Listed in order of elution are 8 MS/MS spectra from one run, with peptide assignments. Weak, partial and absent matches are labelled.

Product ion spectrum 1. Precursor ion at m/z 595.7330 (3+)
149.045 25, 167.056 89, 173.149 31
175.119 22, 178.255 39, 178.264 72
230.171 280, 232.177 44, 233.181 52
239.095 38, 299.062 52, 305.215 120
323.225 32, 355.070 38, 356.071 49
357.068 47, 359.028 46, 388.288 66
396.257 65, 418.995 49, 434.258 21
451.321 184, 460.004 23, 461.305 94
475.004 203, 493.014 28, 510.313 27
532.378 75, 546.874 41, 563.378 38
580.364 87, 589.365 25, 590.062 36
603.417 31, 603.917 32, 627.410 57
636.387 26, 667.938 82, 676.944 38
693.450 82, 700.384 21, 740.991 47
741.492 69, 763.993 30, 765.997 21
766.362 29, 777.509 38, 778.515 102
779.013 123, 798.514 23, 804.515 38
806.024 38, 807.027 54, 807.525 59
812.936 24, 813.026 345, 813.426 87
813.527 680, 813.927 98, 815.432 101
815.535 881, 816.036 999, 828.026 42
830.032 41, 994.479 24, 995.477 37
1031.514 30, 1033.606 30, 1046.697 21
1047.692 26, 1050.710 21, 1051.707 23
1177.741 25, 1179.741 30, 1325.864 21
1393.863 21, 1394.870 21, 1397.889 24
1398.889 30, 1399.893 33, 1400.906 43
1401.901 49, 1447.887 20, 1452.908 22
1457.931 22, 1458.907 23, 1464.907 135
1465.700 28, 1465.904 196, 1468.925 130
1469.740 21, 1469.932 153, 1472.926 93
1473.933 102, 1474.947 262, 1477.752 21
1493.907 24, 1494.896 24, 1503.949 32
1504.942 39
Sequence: VK[TMTpro]QK[TMTpro]LEK[TMTpro] [80%]; or something unlisted [20%]
Peak labels: 305.22 -> intact tag, 451.32 -> y1, 532.38 -> b2, 546.87 -> b4++, 563.38 -> y4++, 580.36 -> y2, 590.06 -> parent-NH3+++, 603.42 -> b5++, 603.92 -> b5++ iso1, 627.41 -> y5++, 667.94 -> b6++, 693.45 -> y3

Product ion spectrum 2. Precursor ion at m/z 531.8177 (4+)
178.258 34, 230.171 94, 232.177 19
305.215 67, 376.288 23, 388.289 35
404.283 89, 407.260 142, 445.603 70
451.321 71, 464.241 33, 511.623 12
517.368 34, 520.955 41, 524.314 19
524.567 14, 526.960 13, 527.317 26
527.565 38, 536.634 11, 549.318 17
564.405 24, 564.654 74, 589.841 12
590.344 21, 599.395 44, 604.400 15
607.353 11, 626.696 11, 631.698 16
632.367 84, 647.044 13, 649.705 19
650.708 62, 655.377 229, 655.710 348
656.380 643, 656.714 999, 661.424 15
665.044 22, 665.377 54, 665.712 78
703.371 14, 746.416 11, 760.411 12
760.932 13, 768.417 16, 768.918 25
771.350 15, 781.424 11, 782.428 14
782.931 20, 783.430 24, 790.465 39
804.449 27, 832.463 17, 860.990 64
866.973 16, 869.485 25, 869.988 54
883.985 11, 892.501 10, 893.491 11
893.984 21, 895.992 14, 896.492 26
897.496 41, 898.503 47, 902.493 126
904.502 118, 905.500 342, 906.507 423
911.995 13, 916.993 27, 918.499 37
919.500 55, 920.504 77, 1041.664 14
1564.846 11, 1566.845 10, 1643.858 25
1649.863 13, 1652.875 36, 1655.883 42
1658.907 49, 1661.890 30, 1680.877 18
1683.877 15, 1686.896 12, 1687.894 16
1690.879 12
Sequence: no reliable match

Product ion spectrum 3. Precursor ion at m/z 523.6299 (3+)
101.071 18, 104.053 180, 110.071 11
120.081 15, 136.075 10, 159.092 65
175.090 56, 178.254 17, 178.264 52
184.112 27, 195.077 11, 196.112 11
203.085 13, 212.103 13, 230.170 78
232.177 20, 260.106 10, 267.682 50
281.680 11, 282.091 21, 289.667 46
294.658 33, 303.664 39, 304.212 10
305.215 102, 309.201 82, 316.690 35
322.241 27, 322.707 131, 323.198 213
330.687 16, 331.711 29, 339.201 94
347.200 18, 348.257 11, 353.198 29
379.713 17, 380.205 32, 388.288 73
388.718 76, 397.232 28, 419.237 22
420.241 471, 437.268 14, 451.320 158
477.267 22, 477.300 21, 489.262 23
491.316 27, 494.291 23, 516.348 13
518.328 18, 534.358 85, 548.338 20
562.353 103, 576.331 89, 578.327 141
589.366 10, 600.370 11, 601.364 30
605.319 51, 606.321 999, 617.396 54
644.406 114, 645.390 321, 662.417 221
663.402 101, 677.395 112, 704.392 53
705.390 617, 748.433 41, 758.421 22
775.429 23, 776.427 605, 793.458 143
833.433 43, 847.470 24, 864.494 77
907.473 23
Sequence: [TMTpro]-DWVAMQT[Dehydrated]K[TMTpro] [90%]
Peak labels: 101.07 -> imm. Q, 104.05 -> imm. M, 159.09 -> imm. W, 175.09 -> internal AM-CO, 203.09 -> internal AM, 212.10 -> internal QT[Dehydrated], 260.11 -> internal MQ, 267.68 -> y2++, 305.22 -> intact tag, 322.71 -> y3-H2O++, 323.20 -> y3-NH3++, 331.71 -> y3++, 388.72 -> y4-NH3++, 397.23 -> y4++, 420.24 -> b1, 451.32 -> y1, 516.35 -> y2-H2O, 534.36 -> y2, 578.33 -> a2, 606.32 -> b2, 644.41 -> y3-H2O, 645.39 -> y3-NH3, 662.42 -> y3, 677.40 -> a3, 705.39 -> b3, 748.43 -> a4, 758.42 -> b4-H2O, 776.43 -> b4, 793.46 -> y4, 847.47 -> y5-NH3, 864.49 -> y5, 907.47 -> b5

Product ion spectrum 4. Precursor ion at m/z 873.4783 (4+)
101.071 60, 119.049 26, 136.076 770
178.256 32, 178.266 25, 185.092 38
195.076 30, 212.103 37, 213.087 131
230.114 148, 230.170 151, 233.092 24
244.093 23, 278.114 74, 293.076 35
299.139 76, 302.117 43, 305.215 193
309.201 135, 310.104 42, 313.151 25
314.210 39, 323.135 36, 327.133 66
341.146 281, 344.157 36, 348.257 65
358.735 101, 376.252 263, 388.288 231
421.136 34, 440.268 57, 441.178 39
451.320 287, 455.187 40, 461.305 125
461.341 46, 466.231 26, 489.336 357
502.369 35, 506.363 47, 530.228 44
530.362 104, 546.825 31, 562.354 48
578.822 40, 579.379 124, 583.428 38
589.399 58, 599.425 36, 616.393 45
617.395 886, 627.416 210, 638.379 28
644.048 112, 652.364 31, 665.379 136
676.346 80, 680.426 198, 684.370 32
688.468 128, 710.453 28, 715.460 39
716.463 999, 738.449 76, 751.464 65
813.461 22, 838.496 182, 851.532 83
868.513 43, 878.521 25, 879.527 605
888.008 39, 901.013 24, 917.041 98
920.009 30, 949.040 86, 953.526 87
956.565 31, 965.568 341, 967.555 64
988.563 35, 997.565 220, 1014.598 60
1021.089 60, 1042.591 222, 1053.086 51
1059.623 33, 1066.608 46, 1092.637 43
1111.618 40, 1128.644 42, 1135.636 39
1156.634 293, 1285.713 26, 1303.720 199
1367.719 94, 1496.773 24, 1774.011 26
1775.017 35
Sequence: [TMTpro]-AIQVYYNPDQPPK[TMTpro]P[Oxidation]GMIDSATQK[TMTpro] picked at isotope +1 [55%]; or [TMTpro]-AIQVYYNPDQPPK[TMTpro]PGM[Oxidation]IDSATQK[TMTpro] picked at isotope +1 [40%]
The peaks do not settle the modification site.
Peak labels, taking the likeliest candidate: 101.07 -> imm. Q, 136.08 -> imm. Y, 185.09 -> internal PD-CO, 212.10 -> internal NP, 213.09 -> internal PD, 230.11 -> internal TQ, 244.09 -> internal DQ, 278.11 -> internal YN, 299.14 -> internal YY-CO, 302.12 -> internal P[Oxidation]GM, 305.22 -> intact tag, 327.13 -> internal YY, 341.15 -> internal PDQ, 348.26 -> a1, 376.25 -> b1, 441.18 -> internal YYN, 451.32 -> y1, 455.19 -> internal NPDQ, 461.34 -> a2, 489.34 -> b2, 502.37 -> internal PK[TMTpro]-CO, 530.23 -> internal P[Oxidation]GMID, 530.36 -> internal PK[TMTpro], 562.35 -> y2-NH3, 579.38 -> y2, 589.40 -> a3, 617.40 -> b3, 627.42 -> internal PPK[TMTpro], 665.38 -> y13+++, 680.43 -> y3, 688.47 -> a4, 716.46 -> b4, 751.46 -> y4, 838.50 -> y5, 851.53 -> a5, 879.53 -> b5, 949.04 -> y12++, 953.53 -> y6, 967.56 -> internal PDQPPK[TMTpro], 988.56 -> y13-H2O++, 997.57 -> y13++, 1014.60 -> a6, 1042.59 -> b6, 1053.09 -> b13-H2O++, 1066.61 -> y7, 1128.64 -> a7, 1156.63 -> b7, 1367.72 -> y10, 1496.77 -> b10

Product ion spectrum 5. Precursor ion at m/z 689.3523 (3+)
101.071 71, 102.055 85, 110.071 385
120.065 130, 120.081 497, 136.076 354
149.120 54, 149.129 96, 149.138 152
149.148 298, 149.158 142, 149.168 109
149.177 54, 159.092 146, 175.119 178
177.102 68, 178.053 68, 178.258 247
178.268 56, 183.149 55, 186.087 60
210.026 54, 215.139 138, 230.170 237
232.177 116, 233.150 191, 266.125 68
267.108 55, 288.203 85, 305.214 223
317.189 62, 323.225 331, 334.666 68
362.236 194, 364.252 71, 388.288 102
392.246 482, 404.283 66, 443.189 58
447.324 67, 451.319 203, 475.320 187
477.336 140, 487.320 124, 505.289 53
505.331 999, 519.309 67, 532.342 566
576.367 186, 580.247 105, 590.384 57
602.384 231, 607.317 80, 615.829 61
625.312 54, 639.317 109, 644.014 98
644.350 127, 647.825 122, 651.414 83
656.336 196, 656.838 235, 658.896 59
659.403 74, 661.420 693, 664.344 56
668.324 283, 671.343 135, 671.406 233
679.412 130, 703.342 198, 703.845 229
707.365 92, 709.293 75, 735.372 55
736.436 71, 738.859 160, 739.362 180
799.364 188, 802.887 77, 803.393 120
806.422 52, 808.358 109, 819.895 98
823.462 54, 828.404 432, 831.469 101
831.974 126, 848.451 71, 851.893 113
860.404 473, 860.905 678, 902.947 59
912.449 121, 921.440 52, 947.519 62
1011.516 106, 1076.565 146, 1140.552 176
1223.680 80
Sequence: [TMTpro]-SM[Oxidation]EMLVEHQAQDILT picked at isotope +1 [98%]
Peak labels: 101.07 -> imm. Q, 102.06 -> y1-H2O, 110.07 -> imm. H, 120.07 -> y1, 215.14 -> y2-H2O, 233.15 -> y2, 305.21 -> intact tag, 364.25 -> a1, 392.25 -> b1, 443.19 -> internal QAQD, 639.32 -> b8++, 668.32 -> b3, 703.34 -> b9++, 703.85 -> b9++ iso1, 735.37 -> b4-CH4SO, 738.86 -> b10++, 739.36 -> b10++ iso1, 799.36 -> b4, 802.89 -> b11++, 803.39 -> b11++ iso1, 848.45 -> b5-CH4SO, 851.89 -> b12-NH3++, 860.40 -> b12++, 860.91 -> b12++ iso1, 912.45 -> b5, 947.52 -> b6-CH4SO, 1011.52 -> b6, 1076.57 -> b7-CH4SO, 1140.55 -> b7

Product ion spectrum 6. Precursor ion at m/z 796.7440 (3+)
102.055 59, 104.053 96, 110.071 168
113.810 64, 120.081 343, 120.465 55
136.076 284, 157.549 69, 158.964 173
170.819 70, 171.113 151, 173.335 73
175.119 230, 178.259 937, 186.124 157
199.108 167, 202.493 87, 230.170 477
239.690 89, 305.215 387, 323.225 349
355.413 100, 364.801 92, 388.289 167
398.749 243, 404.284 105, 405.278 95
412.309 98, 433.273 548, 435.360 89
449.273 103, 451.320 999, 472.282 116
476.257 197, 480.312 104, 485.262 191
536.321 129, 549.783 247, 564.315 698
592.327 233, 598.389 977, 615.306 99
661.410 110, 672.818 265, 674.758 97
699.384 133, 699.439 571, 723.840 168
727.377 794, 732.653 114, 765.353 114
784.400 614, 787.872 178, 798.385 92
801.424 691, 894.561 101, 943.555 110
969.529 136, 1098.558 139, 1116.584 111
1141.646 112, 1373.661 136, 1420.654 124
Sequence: QMYGK[TMTpro]GEMDTFPTFK[TMTpro] [99%]
Peak labels: 102.06 -> imm. E, 104.05 -> imm. M, 120.08 -> imm. F, 136.08 -> imm. Y, 305.22 -> intact tag, 398.75 -> y4++, 451.32 -> y1, 472.28 -> y5++, 476.26 -> b6-H2O++, 485.26 -> b6++, 549.78 -> b7++, 598.39 -> y2, 615.31 -> b8++, 672.82 -> b9++, 699.44 -> y3, 787.87 -> b11-H2O++, 943.56 -> y5, 1098.56 -> b7

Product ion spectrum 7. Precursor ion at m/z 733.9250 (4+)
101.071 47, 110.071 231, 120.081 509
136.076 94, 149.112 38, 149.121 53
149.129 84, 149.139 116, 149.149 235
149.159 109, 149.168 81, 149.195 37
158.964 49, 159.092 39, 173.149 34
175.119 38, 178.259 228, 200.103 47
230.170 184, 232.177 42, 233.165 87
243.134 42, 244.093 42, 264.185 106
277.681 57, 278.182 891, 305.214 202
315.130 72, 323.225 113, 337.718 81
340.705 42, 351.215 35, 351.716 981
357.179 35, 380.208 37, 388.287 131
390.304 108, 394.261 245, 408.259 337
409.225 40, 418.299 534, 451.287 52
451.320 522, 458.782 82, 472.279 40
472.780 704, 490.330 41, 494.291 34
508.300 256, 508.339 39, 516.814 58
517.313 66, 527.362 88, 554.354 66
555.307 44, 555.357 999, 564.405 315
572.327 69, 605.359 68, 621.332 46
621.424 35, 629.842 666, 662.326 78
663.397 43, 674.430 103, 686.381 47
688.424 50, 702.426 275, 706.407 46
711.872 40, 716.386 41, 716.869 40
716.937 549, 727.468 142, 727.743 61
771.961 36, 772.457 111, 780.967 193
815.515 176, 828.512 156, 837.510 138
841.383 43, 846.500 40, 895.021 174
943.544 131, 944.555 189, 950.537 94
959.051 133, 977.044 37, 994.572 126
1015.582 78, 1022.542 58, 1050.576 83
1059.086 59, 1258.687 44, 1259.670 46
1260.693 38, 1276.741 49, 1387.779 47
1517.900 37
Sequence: [TMTpro]-IHFIEAQDLQGK[TMTpro]DTYLK[TMTpro] picked at isotope +1 [99%]
Peak labels: 101.07 -> imm. Q, 110.07 -> imm. H, 120.08 -> imm. F, 136.08 -> imm. Y, 200.10 -> internal AQ, 243.13 -> internal IE, 244.09 -> internal QD, 278.18 -> b2++, 305.21 -> intact tag, 315.13 -> internal AQD, 351.72 -> b3++, 357.18 -> internal QDL, 390.30 -> a1, 408.26 -> b4++, 418.30 -> b1, 451.32 -> y1, 472.28 -> y5++, 472.78 -> b5++, 490.33 -> internal GK[TMTpro], 508.30 -> b6++, 527.36 -> a2, 555.36 -> b2, 564.41 -> y2, 572.33 -> b7++, 605.36 -> internal GK[TMTpro]D, 621.33 -> b8-NH3++, 629.84 -> b8++, 674.43 -> a3, 686.38 -> b9++, 688.42 -> y6++, 702.43 -> b3, 706.41 -> internal GK[TMTpro]DT, 716.94 -> y7++, 727.47 -> y3, 771.96 -> y8-H2O++, 772.46 -> y8-NH3++, 780.97 -> y8++, 815.52 -> b4, 828.51 -> y4, 837.51 -> y9++, 895.02 -> y10++, 943.54 -> y5, 944.56 -> b5, 950.54 -> y11-NH3++, 959.05 -> y11++, 994.57 -> y12++, 1015.58 -> b6, 1050.58 -> y13-NH3++, 1059.09 -> y13++, 1258.69 -> b8

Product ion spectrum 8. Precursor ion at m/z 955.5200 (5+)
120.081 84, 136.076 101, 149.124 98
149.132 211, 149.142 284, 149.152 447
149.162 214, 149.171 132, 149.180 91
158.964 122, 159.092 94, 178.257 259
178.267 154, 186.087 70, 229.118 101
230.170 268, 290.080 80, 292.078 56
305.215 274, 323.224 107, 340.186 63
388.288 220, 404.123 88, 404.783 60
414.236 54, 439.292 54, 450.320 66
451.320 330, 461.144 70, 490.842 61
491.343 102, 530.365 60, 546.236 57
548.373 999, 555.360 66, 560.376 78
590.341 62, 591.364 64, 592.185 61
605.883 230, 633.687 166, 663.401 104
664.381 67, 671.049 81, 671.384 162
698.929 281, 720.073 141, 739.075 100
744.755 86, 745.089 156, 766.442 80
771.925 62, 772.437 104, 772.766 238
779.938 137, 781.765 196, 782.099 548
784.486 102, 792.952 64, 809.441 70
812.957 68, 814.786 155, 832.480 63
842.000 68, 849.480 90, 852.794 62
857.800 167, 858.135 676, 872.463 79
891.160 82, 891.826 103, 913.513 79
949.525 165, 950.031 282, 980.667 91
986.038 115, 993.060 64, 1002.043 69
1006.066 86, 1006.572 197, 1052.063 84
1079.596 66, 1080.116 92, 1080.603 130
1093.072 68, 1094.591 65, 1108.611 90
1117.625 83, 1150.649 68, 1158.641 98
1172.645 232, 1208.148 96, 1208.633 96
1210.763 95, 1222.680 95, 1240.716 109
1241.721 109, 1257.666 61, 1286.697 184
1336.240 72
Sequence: [TMTpro]-VRYEC[Carbamidomethyl]NK[TMTpro]PLELFGQ[Deamidated]VEVMC[Carbamidomethyl]ENGIWTEK[TMTpro]PK[TMTpro] picked at isotope +2 [50%]; or [TMTpro]-VRYEC[Carbamidomethyl]NK[TMTpro]PLELFGQVEVMC[Carbamidomethyl]ENGIWTEK[TMTpro]PK[TMTpro] picked at isotope +3 [20%]; or [TMTpro]-VRYEC[Carbamidomethyl]NK[TMTpro]PLELFGQVEVMC[Carbamidomethyl]EN[Deamidated]GIWTEK[TMTpro]PK[TMTpro] picked at isotope +2 [20%]
A deamidated peptide is hard to tell from a heavier isotope of the unmodified one.
Peak labels, taking the likeliest candidate: 120.08 -> imm. F, 136.08 -> imm. Y, 159.09 -> imm. W, 305.22 -> intact tag, 340.19 -> internal PLE, 404.12 -> internal EC[Carbamidomethyl]N, 451.32 -> y1, 461.14 -> internal C[Carbamidomethyl]ENG, 490.84 -> y3++, 491.34 -> y3++ iso1, 530.37 -> y2-H2O, 548.37 -> y2, 555.36 -> y4++, 560.38 -> b2, 590.34 -> b9+++, 605.88 -> y5++, 663.40 -> internal TEK[TMTpro], 671.05 -> b11+++, 671.38 -> b11+++ iso1, 698.93 -> y6++, 720.07 -> b12+++, 739.08 -> b13+++, 779.94 -> b7++, 782.10 -> b14+++, 832.48 -> y9-NH3++, 849.48 -> internal WTEK[TMTpro], 858.14 -> b16+++, 891.16 -> b17+++, 949.53 -> b10++, 950.03 -> b10++ iso1, 980.67 -> y3, 1006.07 -> b11++, 1006.57 -> b11++ iso1, 1079.60 -> b12++, 1172.65 -> b14++, 1210.76 -> y5, 1286.70 -> b16++, 1336.24 -> b17++

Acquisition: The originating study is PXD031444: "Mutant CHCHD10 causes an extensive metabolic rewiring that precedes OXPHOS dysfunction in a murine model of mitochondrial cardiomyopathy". Taxon: Mus musculus. The study asks how mutant CHCHD10 drives metabolic rewiring and the mitochondrial integrated stress response in the heart before bioenergetic failure. Heart tissue from CHCHD10 knock-in mutant mice and wild-type controls was profiled by proteomics. Conditions of this sample: material: heart. The sample was digested using trypsin. Which instrument and fragmentation? Orbitrap Fusion Lumos and HCD.